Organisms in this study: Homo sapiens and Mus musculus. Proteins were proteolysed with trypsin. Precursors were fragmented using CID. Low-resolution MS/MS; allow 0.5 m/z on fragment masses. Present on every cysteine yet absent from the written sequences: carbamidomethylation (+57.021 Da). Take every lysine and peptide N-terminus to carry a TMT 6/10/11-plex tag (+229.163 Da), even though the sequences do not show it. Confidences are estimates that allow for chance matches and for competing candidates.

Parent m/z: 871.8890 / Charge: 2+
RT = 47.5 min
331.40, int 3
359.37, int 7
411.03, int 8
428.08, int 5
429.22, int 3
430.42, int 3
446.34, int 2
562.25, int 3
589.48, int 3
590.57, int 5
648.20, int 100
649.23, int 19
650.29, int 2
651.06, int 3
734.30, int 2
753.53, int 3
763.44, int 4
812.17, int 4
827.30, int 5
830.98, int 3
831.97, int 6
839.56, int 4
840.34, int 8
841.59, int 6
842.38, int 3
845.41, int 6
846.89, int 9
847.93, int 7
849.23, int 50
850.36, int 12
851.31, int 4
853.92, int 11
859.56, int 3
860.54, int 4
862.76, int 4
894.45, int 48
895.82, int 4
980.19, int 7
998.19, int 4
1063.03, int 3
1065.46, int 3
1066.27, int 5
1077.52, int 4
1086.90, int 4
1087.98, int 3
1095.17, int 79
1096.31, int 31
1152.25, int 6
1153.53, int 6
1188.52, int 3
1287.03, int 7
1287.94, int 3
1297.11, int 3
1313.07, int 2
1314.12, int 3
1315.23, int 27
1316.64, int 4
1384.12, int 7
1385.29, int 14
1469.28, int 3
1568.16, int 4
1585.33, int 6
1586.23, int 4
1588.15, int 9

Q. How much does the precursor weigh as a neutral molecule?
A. 1741.763 Da, i.e. (m/z − 1.00728) × 2.

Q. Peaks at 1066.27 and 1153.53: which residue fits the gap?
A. Observed 87.26, residue mass 87.03, matched to serine (S).

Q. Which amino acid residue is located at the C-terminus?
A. Residue: arginine (R).

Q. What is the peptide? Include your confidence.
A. EACSGDMDGYPGVR
Conf.: high, 99%
Other candidates: -

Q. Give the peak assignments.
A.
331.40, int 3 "?"
359.37, int 7 "?"
411.03, int 8 "y4-NH3"
428.08, int 5 "y4"
429.22, int 3 "?"
430.42, int 3 "?"
446.34, int 2 "?"
562.25, int 3 "a3"
589.48, int 3 "?"
590.57, int 5 "?"
648.20, int 100 "y6"
649.23, int 19 "?"
650.29, int 2 "?"
651.06, int 3 "?"
734.30, int 2 "b5"
753.53, int 3 "?"
763.44, int 4 "?"
812.17, int 4 "?"
827.30, int 5 "?"
830.98, int 3 "?"
831.97, int 6 "?"
839.56, int 4 "?"
840.34, int 8 "?"
841.59, int 6 "?"
842.38, int 3 "?"
845.41, int 6 "?"
846.89, int 9 "?"
847.93, int 7 "?"
849.23, int 50 "b6"
850.36, int 12 "b6 isotope"
851.31, int 4 "?"
853.92, int 11 "?"
859.56, int 3 "?"
860.54, int 4 "?"
862.76, int 4 "precursor-H2O++"
894.45, int 48 "y8"
895.82, int 4 "?"
980.19, int 7 "b7"
998.19, int 4 "?"
1063.03, int 3 "?"
1065.46, int 3 "?"
1066.27, int 5 "y10"
1077.52, int 4 "?"
1086.90, int 4 "?"
1087.98, int 3 "?"
1095.17, int 79 "b8"
1096.31, int 31 "b8 isotope"
1152.25, int 6 "b9"
1153.53, int 6 "y11"
1188.52, int 3 "?"
1287.03, int 7 "?"
1287.94, int 3 "?"
1297.11, int 3 "?"
1313.07, int 2 "?"
1314.12, int 3 "?"
1315.23, int 27 "b10"
1316.64, int 4 "?"
1384.12, int 7 "?"
1385.29, int 14 "?"
1469.28, int 3 "b12"
1568.16, int 4 "?"
1585.33, int 6 "?"
1586.23, int 4 "?"
1588.15, int 9 "?"

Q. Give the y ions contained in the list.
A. y4, y6, y8, y10 and y11.

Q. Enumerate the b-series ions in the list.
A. b5, b6, b7, b8, b9, b10 and b12.